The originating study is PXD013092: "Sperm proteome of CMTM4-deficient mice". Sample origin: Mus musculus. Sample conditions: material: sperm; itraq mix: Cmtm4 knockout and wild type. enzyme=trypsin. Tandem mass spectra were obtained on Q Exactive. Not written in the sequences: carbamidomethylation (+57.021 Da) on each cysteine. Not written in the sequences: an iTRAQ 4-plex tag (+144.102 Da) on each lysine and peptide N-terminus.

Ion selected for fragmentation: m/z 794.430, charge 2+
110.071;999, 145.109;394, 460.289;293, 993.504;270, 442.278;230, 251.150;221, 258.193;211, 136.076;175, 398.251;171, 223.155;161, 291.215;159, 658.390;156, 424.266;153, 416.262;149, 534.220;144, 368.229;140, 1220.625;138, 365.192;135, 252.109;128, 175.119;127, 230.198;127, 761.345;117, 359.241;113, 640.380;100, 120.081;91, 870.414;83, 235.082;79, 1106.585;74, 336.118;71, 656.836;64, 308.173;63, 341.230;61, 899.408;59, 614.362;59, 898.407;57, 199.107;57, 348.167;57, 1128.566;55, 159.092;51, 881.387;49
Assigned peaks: 368.229: y3, 1128.566: y10, 258.193: b1, 359.241: b2, 460.289: b3, 658.390: b5, 993.504: b8, 1106.585: b9, 1220.625: b10, 656.836: y12-H2O++, 341.230: b2-H2O, 442.278: b3-H2O, 640.380: b5-H2O, 230.198: a1, 199.107: int(TP), 223.155: int(HL-CO), 251.150: int(HL), 252.109: int(NH), 336.118: int(YGD), 365.192: int(LNH), 534.220: int(PTYGD), 110.071: immonium H, 136.076: immonium Y, 145.109: tag ion
Peptide: LTTPTYGDLNHLV, 0.99
Chemical formula: C69[13C]3H114N17[15N]O22
Intensity explained: 75%
Bonds covered: 7 of 12
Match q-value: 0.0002
Order not shown by the fragments: P4-T5, Y6-D8, H11-V13